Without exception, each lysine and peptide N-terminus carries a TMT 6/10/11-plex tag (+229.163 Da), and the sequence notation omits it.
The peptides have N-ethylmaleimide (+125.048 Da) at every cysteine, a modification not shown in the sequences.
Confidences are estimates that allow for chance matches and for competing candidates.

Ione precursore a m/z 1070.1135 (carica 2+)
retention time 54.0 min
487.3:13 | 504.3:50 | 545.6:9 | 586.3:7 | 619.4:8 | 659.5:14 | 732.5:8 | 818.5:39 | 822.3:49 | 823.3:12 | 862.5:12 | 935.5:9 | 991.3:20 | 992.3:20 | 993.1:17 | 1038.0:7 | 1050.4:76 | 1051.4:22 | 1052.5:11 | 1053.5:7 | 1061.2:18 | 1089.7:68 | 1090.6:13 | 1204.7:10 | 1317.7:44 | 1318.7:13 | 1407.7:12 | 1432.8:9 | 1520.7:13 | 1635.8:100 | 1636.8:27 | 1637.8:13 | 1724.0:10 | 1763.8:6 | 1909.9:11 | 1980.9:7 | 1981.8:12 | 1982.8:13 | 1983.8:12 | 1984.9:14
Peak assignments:
y2: 504.3
y3: 619.4
y4: 732.5
y5: 1089.7
y5(2+): 545.6
y6: 1204.7
y7: 1317.7
y7(2+): 659.5
y8: 1432.8
y10: 1724.0
y10(2+): 862.5
b4: 822.3
b5: 935.5
b6: 1050.4
b7: 1407.7
b8: 1520.7
b9: 1635.8
b9(2+): 818.5
b10: 1763.8
y2-NH3: 487.3
p-H2O(2+): 1061.2
b4 13C: 823.3
b6 13C: 1051.4
y5 13C: 1090.6
y7 13C: 1318.7
b9 13C: 1636.8
Assignment: WYQDLDKIDQK [almost certain]
Modifications: only the fixed ones | Chemical formula: C90[13C]12H158N19[15N]3O27 | Monoisotopic mass: 2138.1980 Da | Error: +6.7 ppm | Share of listed intensity explained: 79% | Bond coverage: 9 of 10 | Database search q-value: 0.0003 | Source protein: Prenylcysteine oxidase 1-like (Pcyox1l, Q8C7K6) | Protein positions: 475-485 | Species: Mus musculus | Neutral mass: 2138.212 Da | Order taken from the database: Y2-Q3

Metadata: This sample is of Mus musculus origin. Protein cleavage by trypsin. Mass spectrometer: LTQ Orbitrap Velos. Fragmentation method: CID. Expect fragment mass errors of up to 0.5 m/z.